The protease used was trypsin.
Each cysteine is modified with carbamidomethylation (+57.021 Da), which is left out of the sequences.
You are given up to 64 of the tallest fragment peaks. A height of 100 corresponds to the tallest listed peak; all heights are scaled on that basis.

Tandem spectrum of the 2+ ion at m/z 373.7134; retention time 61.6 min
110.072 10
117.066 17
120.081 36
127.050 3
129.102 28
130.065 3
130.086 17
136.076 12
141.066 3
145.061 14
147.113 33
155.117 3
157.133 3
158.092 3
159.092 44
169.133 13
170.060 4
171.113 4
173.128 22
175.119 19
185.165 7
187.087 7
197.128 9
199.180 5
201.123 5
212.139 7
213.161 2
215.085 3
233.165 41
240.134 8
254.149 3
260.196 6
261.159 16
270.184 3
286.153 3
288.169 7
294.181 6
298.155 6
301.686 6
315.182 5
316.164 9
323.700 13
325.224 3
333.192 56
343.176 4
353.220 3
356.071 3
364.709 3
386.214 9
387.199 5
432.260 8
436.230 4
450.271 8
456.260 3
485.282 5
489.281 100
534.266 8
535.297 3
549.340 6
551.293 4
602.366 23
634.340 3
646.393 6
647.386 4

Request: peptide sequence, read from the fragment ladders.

A neutral mass of 745.412 Da follows from the precursor at m/z 373.7134 with charge 2+.

y ladder, starting at 19.018 for water plus a proton, read from the C-terminus:
y1 147.113: +128.095 = K
y2 333.192: +186.079 = W
y3 432.260: +99.068 = V
y4 489.281: +57.021 = G
y5 602.366: +113.085 = L/I
Step from the final y ion to the whole peptide (MH+): 144.05 = a gap that may be G + S (this step gives no order)

From these steps alone: <144.05>LGVWK. Each L may be isoleucine.

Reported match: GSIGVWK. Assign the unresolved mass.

The gap of 144.05 is GS, calculated 144.053.
Its calculated mass is 745.412 Da, and the precursor gives 745.412.

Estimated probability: 95%
Matched peaks:
* 117.066 = a2+
* 127.050 = b2-H2O+
* 129.102 = y1-H2O+
* 130.086 = y1-NH3+
* 145.061 = b2+
* 147.113 = y1+
* 159.092 = immonium W
* 171.113 = internal-IG
* 173.128 = internal-SI-CO
* 201.123 = internal-SI
* 240.134 = b3-H2O+
* 286.153 = internal-VW
* 301.686 = y5++
* 315.182 = y2-H2O+
* 316.164 = y2-NH3+
* 333.192 = y2+
* 343.176 = internal-GVW
* 364.709 = precursor-H2O++
* 432.260 = y3+
* 456.260 = internal-IGVW
* 489.281 = y4+
* 602.366 = y5+